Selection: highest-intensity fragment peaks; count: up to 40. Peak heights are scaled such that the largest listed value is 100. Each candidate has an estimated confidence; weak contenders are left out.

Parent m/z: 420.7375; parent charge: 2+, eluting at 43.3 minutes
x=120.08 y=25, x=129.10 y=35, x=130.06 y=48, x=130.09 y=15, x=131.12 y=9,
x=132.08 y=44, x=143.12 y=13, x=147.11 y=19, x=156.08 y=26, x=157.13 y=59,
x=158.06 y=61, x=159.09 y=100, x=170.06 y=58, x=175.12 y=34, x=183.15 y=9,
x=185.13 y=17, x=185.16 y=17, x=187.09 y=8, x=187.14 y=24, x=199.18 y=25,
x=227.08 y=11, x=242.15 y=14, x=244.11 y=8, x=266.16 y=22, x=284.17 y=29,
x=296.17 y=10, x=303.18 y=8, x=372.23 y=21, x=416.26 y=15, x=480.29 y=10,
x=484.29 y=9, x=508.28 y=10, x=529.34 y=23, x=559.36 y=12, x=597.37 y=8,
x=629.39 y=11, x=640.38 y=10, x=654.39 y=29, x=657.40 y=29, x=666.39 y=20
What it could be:
  WGLSLHK	0.99
Chemical formula: C40H61N11O9; Precursor error: -5.9 ppm; Backbone bonds with an ion: 5 of 6; From protein: Piwi-like protein 2 (Piwil2, Q8CDG1); Residues: 550-556
Labelled peaks:
* 147.11 = y1
* 284.17 = y2
* 484.29 = y4
* 597.37 = y5
* 654.39 = y6
* 244.11 = b2
* 129.10 = y1-H2O
* 130.09 = y1-NH3
* 266.16 = y2-H2O
* 159.09 = immonium W

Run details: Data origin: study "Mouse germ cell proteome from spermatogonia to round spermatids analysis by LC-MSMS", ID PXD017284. The sample was obtained from Mus musculus. Recorded for this sample: material: male germ cells; fraction: fraction 5. The peptides come from proteins digested with trypsin. Instrument and fragmentation method: Q Exactive HF, HCD.